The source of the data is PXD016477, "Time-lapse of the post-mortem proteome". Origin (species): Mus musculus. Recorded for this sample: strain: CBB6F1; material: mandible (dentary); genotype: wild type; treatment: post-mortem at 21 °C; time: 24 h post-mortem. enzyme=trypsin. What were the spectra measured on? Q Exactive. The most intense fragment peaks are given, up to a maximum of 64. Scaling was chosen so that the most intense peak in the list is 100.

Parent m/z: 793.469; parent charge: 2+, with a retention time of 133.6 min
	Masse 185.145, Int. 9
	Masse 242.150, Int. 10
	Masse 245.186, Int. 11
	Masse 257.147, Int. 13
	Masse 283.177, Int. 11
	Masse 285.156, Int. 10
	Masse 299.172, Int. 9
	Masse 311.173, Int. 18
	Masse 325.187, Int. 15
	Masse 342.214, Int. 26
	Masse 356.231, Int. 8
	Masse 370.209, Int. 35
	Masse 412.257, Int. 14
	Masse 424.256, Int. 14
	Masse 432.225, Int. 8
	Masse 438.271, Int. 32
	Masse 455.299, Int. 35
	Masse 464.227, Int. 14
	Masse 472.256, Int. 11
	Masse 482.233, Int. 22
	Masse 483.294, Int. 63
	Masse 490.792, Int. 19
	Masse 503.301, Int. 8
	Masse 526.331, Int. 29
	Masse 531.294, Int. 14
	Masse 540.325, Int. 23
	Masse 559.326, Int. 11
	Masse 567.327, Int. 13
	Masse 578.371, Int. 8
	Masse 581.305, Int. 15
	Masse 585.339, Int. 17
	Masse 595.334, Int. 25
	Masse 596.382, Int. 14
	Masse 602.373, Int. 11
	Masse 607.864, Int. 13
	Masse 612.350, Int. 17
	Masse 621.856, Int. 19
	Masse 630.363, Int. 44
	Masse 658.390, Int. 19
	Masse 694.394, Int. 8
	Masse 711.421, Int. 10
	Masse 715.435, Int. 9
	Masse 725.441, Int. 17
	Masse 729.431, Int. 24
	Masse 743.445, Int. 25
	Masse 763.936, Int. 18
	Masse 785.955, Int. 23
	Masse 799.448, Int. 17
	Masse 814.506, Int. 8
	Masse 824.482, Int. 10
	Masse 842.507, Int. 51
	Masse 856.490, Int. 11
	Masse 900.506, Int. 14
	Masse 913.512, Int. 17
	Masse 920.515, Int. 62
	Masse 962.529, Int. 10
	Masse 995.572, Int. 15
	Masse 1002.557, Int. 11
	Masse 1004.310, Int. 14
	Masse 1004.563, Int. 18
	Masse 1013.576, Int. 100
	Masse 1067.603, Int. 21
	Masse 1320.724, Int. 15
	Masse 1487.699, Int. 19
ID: IAGAGLLFVGGGIGGTIL [90%]
Modifications: none
Molecular formula: C74H124N18O20
Theoretical neutral mass: 1584.9239 Da
Share of listed intensity explained: 34%
Bond coverage: 8 of 17
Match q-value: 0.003
Precursor neutral mass: 1584.923 Da
Stretches of unproven order: I1-G3, A4-G5, I13-T16
Identified fragments:
	Masse 185.145, Int. 9 [none]
	Masse 242.150, Int. 10 [b3]
	Masse 245.186, Int. 11 [y2]
	Masse 257.147, Int. 13 [none]
	Masse 283.177, Int. 11 [none]
	Masse 285.156, Int. 10 [internal GGGI]
	Masse 299.172, Int. 9 [internal GAGL]
	Masse 311.173, Int. 18 [none]
	Masse 325.187, Int. 15 [none]
	Masse 342.214, Int. 26 [a5]
	Masse 356.231, Int. 8 [none]
	Masse 370.209, Int. 35 [b5]
	Masse 412.257, Int. 14 [none]
	Masse 424.256, Int. 14 [none]
	Masse 432.225, Int. 8 [none]
	Masse 438.271, Int. 32 [none]
	Masse 455.299, Int. 35 [a6]
	Masse 464.227, Int. 14 [none]
	Masse 472.256, Int. 11 [none]
	Masse 482.233, Int. 22 [none]
	Masse 483.294, Int. 63 [b6]
	Masse 490.792, Int. 19 [none]
	Masse 503.301, Int. 8 [none]
	Masse 526.331, Int. 29 [none]
	Masse 531.294, Int. 14 [none]
	Masse 540.325, Int. 23 [none]
	Masse 559.326, Int. 11 [none]
	Masse 567.327, Int. 13 [none]
	Masse 578.371, Int. 8 [b7-18]
	Masse 581.305, Int. 15 [none]
	Masse 585.339, Int. 17 [none]
	Masse 595.334, Int. 25 [none]
	Masse 596.382, Int. 14 [b7]
	Masse 602.373, Int. 11 [none]
	Masse 607.864, Int. 13 [none]
	Masse 612.350, Int. 17 [none]
	Masse 621.856, Int. 19 [none]
	Masse 630.363, Int. 44 [none]
	Masse 658.390, Int. 19 [none]
	Masse 694.394, Int. 8 [none]
	Masse 711.421, Int. 10 [none]
	Masse 715.435, Int. 9 [none]
	Masse 725.441, Int. 17 [b8-18]
	Masse 729.431, Int. 24 [none]
	Masse 743.445, Int. 25 [b8]
	Masse 763.936, Int. 18 [none]
	Masse 785.955, Int. 23 [none]
	Masse 799.448, Int. 17 [none]
	Masse 814.506, Int. 8 [none]
	Masse 824.482, Int. 10 [none]
	Masse 842.507, Int. 51 [b9]
	Masse 856.490, Int. 11 [none]
	Masse 900.506, Int. 14 [none]
	Masse 913.512, Int. 17 [none]
	Masse 920.515, Int. 62 [none]
	Masse 962.529, Int. 10 [none]
	Masse 995.572, Int. 15 [b12-18]
	Masse 1002.557, Int. 11 [none]
	Masse 1004.310, Int. 14 [none]
	Masse 1004.563, Int. 18 [none]
	Masse 1013.576, Int. 100 [b12]
	Masse 1067.603, Int. 21 [none]
	Masse 1320.724, Int. 15 [none]
	Masse 1487.699, Int. 19 [none]